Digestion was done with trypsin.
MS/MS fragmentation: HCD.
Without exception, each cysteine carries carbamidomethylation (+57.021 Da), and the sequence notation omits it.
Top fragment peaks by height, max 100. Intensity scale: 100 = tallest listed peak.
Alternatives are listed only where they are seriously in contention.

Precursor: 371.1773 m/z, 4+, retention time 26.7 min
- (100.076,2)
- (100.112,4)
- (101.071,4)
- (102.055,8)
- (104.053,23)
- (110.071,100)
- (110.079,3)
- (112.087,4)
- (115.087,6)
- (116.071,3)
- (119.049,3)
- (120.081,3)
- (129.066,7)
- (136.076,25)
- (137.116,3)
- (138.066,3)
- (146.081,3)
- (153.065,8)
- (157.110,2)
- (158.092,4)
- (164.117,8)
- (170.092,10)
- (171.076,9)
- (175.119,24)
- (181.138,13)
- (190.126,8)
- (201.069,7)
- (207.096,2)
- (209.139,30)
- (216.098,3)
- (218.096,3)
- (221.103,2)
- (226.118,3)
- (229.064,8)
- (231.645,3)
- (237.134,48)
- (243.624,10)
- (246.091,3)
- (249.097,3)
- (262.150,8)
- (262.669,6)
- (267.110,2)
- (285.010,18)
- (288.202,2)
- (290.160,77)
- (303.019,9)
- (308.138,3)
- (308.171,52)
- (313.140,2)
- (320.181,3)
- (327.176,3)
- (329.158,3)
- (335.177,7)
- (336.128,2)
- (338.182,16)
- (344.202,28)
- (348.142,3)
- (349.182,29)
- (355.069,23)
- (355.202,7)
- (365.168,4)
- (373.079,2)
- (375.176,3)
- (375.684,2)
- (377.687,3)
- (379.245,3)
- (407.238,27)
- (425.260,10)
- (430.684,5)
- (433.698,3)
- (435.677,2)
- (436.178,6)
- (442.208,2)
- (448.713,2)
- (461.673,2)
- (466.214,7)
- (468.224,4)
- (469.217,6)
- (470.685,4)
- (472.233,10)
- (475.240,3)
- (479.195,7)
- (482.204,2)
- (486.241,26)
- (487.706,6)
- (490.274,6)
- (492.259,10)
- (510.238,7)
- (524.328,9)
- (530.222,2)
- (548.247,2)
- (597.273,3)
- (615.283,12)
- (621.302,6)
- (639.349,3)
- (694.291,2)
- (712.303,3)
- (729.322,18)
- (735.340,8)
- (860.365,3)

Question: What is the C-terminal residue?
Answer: R, arginine.

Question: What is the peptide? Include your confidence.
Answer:
1) HVAVTNMNEHSSR 99%

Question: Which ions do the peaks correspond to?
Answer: y1 (175.119) | y2 (262.150) | y3 (349.182) | y4 (486.241) | y4²⁺ (243.624) | y5 (615.283) | y6 (729.322) | y6²⁺ (365.168) | y7 (860.365) | y7²⁺ (430.684) | y8²⁺ (487.706) | b2 (237.134) | b3 (308.171) | b4 (407.238) | y1-NH3 (158.092) | y4-H2O (468.224) | y4-NH3 (469.217) | y5-H2O (597.273) | y6-NH3 (712.303) | y8-NH3²⁺ (479.195) | b3-H2O (290.160) | b5-H2O (490.274) | a2 (209.139) | a4 (379.245) | internal TN (216.098) | internal NM-CO (218.096) | internal NM (246.091) | internal EH-H2O (249.097) | internal EH (267.110) | imm. E (102.055) | imm. M (104.053) | imm. H (110.071) | imm. R-NH3 (112.087)

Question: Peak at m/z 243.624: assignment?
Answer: You are looking at y4²⁺ at m/z 243.624, which corresponds to the last 4 residues (HSSR), charge 2+.

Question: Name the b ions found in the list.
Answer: b2, b3 and b4.

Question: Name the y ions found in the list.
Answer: y1, y2, y3, y4, y5, y6, y7 and y8.

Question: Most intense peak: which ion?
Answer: Peak m/z 110.071 -> imm. H: the immonium ion of histidine.